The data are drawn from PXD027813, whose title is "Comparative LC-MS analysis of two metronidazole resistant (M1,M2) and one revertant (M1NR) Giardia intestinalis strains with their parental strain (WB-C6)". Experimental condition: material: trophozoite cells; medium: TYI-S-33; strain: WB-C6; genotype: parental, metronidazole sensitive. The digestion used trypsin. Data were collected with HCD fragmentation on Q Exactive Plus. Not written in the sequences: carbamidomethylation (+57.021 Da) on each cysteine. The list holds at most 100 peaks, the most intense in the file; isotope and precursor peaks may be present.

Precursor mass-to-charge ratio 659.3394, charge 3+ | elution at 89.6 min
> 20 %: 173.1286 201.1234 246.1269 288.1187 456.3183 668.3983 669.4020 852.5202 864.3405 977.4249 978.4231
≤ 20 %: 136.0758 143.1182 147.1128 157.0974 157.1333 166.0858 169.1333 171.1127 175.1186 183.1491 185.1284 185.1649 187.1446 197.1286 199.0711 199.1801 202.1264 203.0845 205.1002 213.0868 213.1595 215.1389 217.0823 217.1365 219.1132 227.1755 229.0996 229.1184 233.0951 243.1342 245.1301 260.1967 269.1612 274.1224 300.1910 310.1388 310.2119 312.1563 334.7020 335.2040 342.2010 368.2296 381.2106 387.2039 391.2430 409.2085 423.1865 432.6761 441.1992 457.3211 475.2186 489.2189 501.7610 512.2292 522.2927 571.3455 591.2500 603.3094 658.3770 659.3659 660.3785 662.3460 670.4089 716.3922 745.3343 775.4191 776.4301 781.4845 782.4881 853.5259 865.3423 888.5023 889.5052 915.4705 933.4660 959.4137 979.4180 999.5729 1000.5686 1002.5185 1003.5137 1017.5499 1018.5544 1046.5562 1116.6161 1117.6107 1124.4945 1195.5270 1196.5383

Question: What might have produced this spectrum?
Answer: TMDKDASDLFALPDPVLK [almost certain, 99%]

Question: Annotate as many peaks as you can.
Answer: y1 (147.1128), y2 (260.1967), y4 (456.3183), y5 (571.3455), y6 (668.3983), y6++ (334.7020), y7 (781.4845), y7++ (391.2430), y8 (852.5202), b2 (233.0951), b5 (591.2500), b8 (864.3405), b8++ (432.6761), b9 (977.4249), b9++ (489.2189), b10 (1124.4945), b11 (1195.5270), b9-H2O (959.4137), a2 (205.1002), int(PDP) (310.1388), int(PVL) (310.2119), int(DPV) (312.1563), int(PDPV) (409.2085), int(PDPVL) (522.2927), y6++ M+1 (335.2040), y4 M+1 (457.3211), y6 M+1 (669.4020), y6 M+2 (670.4089), y7 M+1 (782.4881), y8 M+1 (853.5259), b8 M+1 (865.3423), b9 M+1 (978.4231), b9 M+2 (979.4180), b11 M+1 (1196.5383)